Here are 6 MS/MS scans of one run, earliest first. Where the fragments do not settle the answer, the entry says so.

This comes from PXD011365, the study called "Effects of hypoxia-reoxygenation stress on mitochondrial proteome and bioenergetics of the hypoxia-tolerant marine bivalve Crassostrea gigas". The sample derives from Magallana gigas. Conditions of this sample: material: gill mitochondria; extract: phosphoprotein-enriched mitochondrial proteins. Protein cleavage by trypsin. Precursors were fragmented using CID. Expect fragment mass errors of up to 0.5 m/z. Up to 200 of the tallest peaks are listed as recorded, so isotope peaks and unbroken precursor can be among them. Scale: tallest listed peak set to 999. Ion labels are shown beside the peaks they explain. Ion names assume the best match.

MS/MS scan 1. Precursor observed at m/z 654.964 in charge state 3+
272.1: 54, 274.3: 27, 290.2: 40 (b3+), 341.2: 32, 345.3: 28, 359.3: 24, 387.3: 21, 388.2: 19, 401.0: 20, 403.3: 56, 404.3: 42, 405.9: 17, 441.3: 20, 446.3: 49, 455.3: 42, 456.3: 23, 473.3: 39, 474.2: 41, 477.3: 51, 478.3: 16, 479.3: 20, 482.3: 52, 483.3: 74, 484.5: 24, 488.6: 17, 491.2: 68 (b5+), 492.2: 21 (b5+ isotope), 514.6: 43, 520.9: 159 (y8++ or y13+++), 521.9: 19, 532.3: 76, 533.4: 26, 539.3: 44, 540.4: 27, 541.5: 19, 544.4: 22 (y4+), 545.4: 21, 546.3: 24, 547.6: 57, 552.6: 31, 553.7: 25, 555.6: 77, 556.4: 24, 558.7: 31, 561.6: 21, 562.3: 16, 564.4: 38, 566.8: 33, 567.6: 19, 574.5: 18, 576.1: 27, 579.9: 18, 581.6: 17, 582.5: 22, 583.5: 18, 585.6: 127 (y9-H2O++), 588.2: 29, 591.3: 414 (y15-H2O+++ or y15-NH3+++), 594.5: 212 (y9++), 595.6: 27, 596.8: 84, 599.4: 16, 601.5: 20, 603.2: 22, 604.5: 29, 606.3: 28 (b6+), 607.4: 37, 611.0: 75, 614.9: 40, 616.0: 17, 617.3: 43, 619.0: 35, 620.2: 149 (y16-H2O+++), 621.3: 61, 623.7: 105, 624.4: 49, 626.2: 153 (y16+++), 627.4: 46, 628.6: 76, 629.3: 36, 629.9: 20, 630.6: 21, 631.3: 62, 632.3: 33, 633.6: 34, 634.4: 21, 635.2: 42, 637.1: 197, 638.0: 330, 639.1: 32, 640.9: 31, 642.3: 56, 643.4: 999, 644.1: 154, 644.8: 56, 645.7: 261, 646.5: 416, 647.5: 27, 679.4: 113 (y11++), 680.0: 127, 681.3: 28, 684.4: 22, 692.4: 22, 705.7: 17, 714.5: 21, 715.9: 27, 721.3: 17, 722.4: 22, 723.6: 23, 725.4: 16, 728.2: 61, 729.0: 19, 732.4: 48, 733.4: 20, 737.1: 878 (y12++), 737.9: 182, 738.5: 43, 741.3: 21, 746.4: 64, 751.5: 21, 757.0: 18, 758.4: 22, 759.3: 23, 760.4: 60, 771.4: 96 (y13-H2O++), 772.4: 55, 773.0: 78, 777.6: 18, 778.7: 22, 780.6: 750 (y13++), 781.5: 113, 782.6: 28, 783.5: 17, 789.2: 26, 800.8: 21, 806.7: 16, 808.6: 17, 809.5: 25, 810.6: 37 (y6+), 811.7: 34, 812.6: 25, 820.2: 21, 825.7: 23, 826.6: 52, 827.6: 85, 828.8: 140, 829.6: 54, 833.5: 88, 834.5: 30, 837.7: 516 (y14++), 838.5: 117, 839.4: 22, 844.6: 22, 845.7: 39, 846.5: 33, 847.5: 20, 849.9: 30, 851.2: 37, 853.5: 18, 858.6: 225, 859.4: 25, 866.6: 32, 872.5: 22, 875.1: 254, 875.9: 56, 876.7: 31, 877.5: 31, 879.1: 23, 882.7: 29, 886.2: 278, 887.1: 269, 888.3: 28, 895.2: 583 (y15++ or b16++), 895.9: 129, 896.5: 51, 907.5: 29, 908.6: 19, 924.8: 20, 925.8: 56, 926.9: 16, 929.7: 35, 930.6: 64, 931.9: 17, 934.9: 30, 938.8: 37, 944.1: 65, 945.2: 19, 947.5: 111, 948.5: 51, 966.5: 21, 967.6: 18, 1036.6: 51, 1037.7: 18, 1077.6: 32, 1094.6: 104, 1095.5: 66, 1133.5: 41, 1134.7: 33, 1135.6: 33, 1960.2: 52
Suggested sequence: SSDNSN(+0.98)GLFTEEHQQLR
How sure: fairly confident, 95%
Monoisotopic mass: 1961.8715 Da
From protein: Acyl-CoA dehydrogenase 6 (A0A8W8N0W7)
Precursor neutral mass: 1961.870 Da

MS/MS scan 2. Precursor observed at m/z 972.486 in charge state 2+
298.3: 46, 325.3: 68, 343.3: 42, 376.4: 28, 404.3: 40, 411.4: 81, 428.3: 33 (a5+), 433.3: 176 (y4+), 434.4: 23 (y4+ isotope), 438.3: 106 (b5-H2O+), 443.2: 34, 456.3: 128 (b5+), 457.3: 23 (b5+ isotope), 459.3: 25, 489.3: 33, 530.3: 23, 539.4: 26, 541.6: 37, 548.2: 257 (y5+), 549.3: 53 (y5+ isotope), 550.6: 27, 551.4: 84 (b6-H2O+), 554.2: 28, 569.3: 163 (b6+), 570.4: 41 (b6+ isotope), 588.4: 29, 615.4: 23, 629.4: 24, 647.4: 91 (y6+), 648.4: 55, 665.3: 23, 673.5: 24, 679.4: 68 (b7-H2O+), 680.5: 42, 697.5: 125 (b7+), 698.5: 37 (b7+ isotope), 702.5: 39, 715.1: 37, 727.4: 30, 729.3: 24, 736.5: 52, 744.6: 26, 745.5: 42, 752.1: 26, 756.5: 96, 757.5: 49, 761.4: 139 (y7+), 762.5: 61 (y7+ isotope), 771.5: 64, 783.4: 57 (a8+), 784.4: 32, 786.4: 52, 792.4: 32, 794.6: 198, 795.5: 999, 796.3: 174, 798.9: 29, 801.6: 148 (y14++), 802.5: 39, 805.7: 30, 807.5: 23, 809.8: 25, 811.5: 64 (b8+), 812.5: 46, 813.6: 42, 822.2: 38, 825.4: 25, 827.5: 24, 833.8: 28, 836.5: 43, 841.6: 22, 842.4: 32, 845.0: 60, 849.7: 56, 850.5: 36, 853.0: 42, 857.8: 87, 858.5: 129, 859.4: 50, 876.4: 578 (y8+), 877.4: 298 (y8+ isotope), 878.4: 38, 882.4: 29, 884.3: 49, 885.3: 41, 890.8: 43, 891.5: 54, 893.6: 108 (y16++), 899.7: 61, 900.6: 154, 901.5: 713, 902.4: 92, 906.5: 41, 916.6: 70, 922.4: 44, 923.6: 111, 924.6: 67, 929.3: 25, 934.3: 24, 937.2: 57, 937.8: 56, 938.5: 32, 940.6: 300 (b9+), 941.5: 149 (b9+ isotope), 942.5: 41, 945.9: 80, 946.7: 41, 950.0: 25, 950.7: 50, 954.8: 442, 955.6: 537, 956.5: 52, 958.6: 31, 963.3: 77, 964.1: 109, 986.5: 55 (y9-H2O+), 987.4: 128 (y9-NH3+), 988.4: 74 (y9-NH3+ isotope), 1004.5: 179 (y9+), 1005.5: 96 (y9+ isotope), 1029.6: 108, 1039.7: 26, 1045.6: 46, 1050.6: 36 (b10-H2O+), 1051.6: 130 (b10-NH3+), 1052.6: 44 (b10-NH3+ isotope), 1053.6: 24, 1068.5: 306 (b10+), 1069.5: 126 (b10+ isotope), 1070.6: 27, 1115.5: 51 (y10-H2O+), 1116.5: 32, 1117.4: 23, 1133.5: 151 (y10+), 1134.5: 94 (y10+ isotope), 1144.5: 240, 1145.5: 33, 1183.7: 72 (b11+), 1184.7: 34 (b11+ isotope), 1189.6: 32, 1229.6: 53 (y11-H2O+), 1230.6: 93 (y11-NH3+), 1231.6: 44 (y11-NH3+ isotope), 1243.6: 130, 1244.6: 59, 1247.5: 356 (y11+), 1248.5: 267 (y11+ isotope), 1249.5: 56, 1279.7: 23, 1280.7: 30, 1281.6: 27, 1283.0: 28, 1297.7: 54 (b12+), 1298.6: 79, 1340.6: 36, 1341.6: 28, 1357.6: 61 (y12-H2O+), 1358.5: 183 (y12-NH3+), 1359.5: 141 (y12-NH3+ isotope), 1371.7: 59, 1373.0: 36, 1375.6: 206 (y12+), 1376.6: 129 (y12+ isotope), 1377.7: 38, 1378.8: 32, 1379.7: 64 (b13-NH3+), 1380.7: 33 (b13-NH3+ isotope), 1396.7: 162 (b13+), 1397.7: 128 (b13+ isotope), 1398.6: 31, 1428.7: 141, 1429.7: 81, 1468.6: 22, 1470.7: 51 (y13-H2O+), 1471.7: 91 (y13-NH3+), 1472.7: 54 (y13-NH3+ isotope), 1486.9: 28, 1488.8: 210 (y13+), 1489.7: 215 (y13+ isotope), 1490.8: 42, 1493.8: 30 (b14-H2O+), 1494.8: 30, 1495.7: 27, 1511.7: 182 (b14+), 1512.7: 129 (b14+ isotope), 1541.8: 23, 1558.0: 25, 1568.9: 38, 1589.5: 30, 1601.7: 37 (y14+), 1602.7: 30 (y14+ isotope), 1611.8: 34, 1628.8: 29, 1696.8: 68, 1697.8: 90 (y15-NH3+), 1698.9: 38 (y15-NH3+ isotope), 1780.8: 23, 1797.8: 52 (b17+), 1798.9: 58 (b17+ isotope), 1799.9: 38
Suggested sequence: SAALLLQNEQN(+0.98)NVDGQTK
How sure: fairly confident, 90%
Other possibilities: SAALLLQNEQNN(+0.98)VDGQTK (doubtful, 5%)
The peaks do not settle the modification site.
Monoisotopic mass: 1942.9596 Da
From protein: Ankyrin-2 (CGI_10019530, K1Q086)
Precursor neutral mass: 1942.957 Da

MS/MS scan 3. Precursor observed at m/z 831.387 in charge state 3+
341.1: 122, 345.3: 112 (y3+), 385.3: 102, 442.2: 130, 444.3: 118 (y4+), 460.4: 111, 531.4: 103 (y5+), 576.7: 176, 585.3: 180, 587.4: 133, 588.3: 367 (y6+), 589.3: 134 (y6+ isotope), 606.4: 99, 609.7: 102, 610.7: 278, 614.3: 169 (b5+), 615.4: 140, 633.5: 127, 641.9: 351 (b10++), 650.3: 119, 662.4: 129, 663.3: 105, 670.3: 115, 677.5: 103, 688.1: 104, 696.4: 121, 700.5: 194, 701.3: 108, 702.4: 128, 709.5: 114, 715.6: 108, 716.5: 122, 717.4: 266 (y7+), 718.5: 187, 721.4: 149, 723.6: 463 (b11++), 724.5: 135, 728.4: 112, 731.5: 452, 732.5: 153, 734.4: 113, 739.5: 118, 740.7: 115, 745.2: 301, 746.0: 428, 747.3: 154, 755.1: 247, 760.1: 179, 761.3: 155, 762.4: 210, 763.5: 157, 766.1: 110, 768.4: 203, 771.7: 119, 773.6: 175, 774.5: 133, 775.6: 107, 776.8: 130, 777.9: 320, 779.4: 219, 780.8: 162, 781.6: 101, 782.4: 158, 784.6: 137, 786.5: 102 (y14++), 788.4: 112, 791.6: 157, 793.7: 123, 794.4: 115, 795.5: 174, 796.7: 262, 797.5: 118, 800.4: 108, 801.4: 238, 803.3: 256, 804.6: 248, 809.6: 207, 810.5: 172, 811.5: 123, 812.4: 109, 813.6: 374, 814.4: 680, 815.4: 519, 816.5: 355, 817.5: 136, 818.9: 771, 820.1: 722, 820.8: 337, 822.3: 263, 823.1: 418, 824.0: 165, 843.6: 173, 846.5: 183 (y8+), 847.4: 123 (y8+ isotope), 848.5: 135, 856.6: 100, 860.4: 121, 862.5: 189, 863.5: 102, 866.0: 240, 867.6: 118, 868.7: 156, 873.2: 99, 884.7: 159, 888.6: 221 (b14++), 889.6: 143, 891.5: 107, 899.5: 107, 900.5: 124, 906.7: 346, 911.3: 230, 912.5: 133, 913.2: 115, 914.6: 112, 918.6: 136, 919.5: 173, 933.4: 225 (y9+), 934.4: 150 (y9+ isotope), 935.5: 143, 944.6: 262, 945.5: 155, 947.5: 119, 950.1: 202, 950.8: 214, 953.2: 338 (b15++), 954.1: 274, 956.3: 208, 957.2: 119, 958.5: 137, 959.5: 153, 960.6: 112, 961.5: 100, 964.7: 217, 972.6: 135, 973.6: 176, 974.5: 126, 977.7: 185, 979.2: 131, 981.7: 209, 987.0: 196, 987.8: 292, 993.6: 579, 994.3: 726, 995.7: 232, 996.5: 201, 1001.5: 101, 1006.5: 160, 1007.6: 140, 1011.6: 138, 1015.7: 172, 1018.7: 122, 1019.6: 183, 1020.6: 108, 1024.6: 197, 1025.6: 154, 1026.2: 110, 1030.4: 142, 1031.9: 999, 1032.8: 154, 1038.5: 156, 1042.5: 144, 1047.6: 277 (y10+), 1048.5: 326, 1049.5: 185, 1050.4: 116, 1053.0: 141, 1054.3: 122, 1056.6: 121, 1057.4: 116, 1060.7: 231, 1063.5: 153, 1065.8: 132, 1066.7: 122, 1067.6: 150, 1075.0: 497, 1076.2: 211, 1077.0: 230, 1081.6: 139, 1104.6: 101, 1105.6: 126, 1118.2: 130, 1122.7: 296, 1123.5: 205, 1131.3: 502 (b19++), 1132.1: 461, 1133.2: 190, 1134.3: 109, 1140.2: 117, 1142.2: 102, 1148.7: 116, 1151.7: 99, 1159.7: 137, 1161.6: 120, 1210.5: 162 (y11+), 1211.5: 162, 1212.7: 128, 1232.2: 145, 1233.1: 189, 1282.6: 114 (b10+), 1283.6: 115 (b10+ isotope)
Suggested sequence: QRVN(+0.98)DFC(+57.02)TFLYNSEEGSVLGR
How sure: leaning, 80%
Other possibilities: Q(+0.98)RVNDFC(+57.02)TFLYNSEEGSVLGR (doubtful, 15%)
The peaks do not settle the modification site.
Precursor neutral mass: 2491.139 Da

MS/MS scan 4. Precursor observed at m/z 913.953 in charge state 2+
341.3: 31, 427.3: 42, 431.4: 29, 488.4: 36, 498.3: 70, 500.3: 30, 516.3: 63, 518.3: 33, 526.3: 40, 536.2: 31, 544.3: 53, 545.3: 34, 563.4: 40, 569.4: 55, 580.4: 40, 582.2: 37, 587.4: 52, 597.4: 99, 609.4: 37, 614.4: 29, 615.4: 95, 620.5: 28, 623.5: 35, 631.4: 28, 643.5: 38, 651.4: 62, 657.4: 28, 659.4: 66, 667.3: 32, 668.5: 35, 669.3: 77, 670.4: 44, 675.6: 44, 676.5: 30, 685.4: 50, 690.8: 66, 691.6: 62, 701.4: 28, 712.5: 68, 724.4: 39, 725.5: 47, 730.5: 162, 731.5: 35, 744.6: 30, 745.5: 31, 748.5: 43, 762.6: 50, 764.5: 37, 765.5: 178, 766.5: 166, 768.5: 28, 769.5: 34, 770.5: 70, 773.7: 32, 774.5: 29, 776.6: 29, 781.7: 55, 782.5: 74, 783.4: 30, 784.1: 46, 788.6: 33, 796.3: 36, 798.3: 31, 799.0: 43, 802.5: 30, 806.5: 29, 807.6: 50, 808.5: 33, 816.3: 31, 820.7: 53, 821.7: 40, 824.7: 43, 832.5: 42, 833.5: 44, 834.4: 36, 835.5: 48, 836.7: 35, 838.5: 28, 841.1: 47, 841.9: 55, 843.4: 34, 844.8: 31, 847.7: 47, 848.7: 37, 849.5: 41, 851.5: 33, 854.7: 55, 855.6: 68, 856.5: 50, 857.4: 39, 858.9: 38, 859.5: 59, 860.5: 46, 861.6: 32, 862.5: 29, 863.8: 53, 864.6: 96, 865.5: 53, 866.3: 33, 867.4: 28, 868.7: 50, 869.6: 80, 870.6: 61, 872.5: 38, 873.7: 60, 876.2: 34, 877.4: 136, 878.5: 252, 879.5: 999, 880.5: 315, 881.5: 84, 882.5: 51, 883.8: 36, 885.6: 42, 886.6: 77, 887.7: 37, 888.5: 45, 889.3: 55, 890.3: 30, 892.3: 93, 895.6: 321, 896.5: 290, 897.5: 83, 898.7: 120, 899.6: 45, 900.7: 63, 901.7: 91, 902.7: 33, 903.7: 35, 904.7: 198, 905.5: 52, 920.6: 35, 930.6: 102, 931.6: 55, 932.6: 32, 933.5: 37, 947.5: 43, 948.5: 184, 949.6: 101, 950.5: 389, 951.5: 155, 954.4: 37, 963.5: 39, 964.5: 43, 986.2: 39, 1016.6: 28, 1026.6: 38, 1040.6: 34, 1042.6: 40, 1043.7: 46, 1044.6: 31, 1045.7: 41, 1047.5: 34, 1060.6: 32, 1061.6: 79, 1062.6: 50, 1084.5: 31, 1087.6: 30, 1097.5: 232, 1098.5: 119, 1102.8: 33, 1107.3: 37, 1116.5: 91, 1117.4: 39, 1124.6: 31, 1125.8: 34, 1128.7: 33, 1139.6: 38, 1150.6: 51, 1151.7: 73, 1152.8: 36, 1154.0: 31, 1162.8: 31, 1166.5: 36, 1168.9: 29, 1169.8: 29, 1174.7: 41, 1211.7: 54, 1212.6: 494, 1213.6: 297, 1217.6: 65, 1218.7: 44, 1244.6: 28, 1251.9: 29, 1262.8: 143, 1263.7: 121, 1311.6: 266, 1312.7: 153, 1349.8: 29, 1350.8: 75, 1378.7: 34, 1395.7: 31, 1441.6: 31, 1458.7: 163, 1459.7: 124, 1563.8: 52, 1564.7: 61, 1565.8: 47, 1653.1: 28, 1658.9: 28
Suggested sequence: not identified
Precursor neutral mass: 1825.891 Da

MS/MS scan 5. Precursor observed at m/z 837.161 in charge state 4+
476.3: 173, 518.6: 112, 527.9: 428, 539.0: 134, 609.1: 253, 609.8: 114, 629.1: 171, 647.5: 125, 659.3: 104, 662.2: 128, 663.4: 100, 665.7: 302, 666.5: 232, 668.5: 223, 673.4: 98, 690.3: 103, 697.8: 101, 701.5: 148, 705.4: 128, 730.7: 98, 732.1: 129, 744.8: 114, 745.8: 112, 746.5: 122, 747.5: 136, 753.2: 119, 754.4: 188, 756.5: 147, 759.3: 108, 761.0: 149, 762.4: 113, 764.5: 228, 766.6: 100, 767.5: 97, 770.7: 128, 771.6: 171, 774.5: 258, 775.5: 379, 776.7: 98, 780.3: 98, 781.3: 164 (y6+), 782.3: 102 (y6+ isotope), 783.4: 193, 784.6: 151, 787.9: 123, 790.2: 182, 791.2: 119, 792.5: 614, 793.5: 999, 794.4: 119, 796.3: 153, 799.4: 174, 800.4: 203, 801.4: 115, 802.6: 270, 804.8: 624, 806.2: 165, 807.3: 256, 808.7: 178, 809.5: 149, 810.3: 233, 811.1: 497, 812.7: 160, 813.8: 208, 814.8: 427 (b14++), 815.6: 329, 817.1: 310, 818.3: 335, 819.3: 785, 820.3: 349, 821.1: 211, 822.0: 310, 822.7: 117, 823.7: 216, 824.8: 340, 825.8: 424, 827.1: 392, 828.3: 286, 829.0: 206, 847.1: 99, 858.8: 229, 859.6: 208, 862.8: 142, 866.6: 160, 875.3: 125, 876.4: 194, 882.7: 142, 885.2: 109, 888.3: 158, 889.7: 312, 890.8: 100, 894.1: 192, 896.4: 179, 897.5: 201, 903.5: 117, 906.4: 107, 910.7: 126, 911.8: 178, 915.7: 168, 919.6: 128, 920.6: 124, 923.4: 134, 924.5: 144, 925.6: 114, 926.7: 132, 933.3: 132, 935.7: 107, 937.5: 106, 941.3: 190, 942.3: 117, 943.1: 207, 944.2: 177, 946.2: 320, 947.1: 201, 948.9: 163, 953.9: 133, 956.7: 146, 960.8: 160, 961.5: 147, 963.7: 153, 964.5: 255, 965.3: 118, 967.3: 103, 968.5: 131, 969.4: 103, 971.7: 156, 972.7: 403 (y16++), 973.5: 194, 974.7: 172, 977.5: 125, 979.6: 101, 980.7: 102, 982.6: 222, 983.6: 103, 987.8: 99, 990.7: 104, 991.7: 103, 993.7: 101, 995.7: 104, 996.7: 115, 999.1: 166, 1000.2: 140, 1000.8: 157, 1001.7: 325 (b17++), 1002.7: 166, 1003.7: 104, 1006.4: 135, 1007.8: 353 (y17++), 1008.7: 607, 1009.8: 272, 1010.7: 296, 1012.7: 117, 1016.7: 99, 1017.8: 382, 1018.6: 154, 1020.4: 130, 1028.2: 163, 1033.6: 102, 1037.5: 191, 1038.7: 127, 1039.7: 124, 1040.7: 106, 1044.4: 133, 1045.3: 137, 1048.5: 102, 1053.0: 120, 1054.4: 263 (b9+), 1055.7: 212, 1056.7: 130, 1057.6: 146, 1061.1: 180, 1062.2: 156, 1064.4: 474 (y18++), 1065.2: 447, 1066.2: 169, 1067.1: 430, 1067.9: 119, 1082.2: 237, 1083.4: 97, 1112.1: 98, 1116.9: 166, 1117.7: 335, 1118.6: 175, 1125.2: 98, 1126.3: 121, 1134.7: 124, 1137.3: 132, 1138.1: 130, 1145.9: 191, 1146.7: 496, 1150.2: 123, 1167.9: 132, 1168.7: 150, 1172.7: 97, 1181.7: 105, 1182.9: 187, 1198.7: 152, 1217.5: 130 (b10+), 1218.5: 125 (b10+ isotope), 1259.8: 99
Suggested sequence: QQEQDPTNLYIANLPIYFAETNLENMFK picked at isotope +1
How sure: leaning, 70%
Other possibilities: QQEQDPTNLYIANLPIYFAETN(+0.98)LENMFK (doubtful, 15%)
Deamidation and a 13C precursor both add about 1 Da.
Precursor neutral mass: 3344.615 Da (M+1 peak)

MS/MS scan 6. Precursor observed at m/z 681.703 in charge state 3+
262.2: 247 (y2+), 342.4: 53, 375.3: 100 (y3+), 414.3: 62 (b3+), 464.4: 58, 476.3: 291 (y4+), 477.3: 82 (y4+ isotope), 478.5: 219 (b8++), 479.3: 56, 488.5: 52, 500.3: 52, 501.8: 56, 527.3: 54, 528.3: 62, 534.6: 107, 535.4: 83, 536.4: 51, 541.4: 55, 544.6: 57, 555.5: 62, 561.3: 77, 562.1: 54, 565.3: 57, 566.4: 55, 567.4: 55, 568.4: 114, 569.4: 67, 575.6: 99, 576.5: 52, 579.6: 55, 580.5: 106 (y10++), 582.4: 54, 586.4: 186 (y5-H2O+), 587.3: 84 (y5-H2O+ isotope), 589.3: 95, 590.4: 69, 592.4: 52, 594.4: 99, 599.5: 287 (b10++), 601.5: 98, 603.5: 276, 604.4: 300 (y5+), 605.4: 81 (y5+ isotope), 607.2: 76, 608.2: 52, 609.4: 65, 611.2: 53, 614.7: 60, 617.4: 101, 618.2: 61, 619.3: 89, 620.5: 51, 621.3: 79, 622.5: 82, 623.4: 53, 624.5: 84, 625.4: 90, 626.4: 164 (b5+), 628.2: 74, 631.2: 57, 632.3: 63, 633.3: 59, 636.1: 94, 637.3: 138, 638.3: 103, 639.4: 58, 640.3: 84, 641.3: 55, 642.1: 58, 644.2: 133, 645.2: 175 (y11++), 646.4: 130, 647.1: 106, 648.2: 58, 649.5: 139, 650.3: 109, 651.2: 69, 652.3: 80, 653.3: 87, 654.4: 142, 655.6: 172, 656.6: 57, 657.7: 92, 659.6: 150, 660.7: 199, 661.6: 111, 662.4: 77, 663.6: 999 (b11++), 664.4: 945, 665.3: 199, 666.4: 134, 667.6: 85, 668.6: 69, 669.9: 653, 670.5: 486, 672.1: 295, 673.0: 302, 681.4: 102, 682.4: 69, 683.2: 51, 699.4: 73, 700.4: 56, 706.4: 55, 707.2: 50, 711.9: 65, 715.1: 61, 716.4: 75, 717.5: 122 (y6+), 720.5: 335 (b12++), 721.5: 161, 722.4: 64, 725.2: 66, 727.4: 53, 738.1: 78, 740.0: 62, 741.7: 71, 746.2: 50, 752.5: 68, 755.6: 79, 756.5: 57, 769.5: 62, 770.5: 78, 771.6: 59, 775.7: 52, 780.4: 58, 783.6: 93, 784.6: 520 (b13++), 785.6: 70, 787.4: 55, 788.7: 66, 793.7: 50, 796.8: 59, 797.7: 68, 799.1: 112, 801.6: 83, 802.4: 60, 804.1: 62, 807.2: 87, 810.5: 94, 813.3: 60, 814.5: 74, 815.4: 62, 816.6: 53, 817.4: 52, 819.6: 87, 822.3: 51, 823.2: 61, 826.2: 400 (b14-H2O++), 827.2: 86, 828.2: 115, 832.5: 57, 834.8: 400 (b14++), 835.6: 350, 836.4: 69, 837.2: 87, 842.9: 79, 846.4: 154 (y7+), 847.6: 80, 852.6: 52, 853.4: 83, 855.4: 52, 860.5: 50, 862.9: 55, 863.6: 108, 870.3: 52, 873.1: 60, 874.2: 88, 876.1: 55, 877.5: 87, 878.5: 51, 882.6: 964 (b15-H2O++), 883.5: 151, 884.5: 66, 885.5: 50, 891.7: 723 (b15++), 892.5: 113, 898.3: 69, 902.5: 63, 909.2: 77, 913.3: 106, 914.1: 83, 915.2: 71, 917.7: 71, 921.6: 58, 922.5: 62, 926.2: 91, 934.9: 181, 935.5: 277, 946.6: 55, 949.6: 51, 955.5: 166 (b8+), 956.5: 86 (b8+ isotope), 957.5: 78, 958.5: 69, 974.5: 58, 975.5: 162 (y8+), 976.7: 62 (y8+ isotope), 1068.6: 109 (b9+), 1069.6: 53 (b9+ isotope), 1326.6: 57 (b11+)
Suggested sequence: IKD(+57.02)VIEEAIEELQTLSR
How sure: tentative, 40%
Other possibilities: IK(+57.02)DVIEEAIEELQTLSR (doubtful, 25%); IKDVIE(+57.02)EAIEELQTLSR (doubtful, 5%)
The peaks do not settle the modification site.
Precursor neutral mass: 2042.087 Da